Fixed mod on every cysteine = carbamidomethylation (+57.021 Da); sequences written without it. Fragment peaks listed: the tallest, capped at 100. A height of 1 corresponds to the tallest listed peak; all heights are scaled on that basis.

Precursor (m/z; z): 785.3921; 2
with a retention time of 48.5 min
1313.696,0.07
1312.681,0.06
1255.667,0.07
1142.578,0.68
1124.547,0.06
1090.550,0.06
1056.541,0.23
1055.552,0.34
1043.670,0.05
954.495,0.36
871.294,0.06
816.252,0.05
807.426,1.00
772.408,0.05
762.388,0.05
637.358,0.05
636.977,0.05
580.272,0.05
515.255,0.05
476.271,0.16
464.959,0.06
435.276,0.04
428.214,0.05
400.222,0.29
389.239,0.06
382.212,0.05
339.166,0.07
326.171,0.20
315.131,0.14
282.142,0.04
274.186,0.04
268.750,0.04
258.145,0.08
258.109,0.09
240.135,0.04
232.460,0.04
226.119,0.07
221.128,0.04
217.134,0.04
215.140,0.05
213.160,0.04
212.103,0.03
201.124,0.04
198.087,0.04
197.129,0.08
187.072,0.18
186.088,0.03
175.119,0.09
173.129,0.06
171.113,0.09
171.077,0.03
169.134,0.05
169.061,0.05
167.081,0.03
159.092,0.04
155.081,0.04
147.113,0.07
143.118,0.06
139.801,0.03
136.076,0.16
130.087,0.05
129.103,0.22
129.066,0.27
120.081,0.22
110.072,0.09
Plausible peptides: {"GAEGLSTFPSFSLEK": "99%"}
Theoretical neutral mass: 1568.7722 Da
Precursor error: -1.6 ppm
Bond coverage: 10 of 14
Protein: 1-acylglycerol-3-phosphate O-acyltransferase PNPLA3 (PNPLA3, Q9NST1)
Protein positions: 465-479
Species: Homo sapiens
Ions assigned:
| m/z | ion |
|---|---|
| 807.43 | y7 |
| 1142.58 | y10 |
| 954.50 | y8 |
| 1055.55 | y9 |
| 400.22 | a5 |
| 129.07 | b2 |
| 129.10 | y1-H2O |
| 120.08 | Imm-F |
| 187.07 | internal EG |
| 476.27 | y4 |
| 315.13 | b4 |
| 171.11 | internal GL |
| 258.11 | b3 |
| 258.15 | y2-H2O |
| 147.11 | y1 |
| 1255.67 | y11 |
| 1313.70 | y12 isotope |
| 143.12 | internal GL-CO |
| 1312.68 | y12 |
| 389.24 | y3 |
| 173.13 | internal LS-CO |
| 130.09 | y1-NH3 |
| 169.06 | internal EG-H2O |
| 428.21 | b5 |
| 201.12 | internal LS |

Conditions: The sample material stems from Homo sapiens. The fragmentation method was HCD.